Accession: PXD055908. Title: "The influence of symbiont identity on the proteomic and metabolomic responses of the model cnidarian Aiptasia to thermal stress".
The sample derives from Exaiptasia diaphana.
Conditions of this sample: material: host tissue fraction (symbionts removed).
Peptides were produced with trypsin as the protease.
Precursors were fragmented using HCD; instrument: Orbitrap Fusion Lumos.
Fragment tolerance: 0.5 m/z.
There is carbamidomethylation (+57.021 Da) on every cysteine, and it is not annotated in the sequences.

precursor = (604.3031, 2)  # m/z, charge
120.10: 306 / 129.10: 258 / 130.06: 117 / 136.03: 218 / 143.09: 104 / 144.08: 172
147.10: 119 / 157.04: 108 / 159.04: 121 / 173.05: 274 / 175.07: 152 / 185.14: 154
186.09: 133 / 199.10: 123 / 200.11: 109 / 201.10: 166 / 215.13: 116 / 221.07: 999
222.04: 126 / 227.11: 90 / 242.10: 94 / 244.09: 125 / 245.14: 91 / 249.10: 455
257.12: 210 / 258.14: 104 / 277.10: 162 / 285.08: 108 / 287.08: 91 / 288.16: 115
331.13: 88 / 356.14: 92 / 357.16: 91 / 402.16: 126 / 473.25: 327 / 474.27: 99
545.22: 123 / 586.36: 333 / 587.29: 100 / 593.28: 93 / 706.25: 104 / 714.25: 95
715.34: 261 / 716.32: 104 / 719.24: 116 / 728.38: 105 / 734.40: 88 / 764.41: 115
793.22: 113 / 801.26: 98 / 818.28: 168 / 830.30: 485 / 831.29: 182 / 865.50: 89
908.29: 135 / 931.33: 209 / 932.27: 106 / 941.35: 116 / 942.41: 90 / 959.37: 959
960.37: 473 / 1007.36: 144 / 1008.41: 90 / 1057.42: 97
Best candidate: TFEDEIANLR
P(correct): 99%
Modified residues: none; Share of listed intensity explained: 48%; Cleavages seen: 8 of 9; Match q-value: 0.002; Species: Exaiptasia diaphana; Order taken from the database: T1-F2
Fragment matches:
| m/z | ion |
|---|---|
| 120.10 | imm(F) |
| 157.04 | y1-H2O |
| 175.07 | y1 |
| 221.07 | a2 |
| 249.10 | b2 |
| 288.16 | y2 |
| 402.16 | y3 |
| 473.25 | y4 |
| 474.27 | y4 M+1 |
| 586.36 | y5 |
| 587.29 | y5 M+1 |
| 715.34 | y6 |
| 716.32 | y6 M+1 |
| 830.30 | y7 |
| 831.29 | y7 M+1 |
| 959.37 | y8 |
| 960.37 | y8 M+1 |